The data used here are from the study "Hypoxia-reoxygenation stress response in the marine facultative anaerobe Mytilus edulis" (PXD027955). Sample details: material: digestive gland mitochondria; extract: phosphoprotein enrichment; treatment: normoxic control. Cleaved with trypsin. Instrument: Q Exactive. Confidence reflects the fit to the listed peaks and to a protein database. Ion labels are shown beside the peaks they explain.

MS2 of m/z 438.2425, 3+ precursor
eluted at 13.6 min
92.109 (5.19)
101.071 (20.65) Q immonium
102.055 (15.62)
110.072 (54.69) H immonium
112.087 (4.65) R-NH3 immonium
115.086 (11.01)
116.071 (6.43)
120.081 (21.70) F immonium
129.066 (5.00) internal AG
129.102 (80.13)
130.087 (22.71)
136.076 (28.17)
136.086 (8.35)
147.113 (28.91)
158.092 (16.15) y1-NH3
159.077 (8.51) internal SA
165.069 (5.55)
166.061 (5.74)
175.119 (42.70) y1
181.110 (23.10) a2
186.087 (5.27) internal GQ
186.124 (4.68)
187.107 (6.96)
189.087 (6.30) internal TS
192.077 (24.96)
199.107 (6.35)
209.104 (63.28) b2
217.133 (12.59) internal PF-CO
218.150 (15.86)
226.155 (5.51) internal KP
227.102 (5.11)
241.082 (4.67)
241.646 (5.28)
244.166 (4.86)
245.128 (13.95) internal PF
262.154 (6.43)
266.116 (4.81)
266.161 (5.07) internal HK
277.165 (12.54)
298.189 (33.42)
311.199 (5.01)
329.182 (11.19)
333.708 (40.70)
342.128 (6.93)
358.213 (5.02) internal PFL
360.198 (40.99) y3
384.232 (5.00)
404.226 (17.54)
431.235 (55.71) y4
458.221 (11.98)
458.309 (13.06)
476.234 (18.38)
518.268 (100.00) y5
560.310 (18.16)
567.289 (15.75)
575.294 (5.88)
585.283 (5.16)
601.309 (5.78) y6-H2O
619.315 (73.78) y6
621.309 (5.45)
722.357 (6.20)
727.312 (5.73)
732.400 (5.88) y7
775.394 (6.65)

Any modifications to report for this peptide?
No, nothing to report.

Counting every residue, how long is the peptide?
It contains 12 residues.

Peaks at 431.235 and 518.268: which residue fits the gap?
A difference of 87.033 is observed; it matches serine (S), residue mass 87.032.

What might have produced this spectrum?
AHKPFLTSAGQR 0.99

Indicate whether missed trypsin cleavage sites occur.
Count: 0.

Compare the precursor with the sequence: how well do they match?
The deviation from the calculated m/z of 438.2422 is +0.7 ppm.

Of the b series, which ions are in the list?
b2.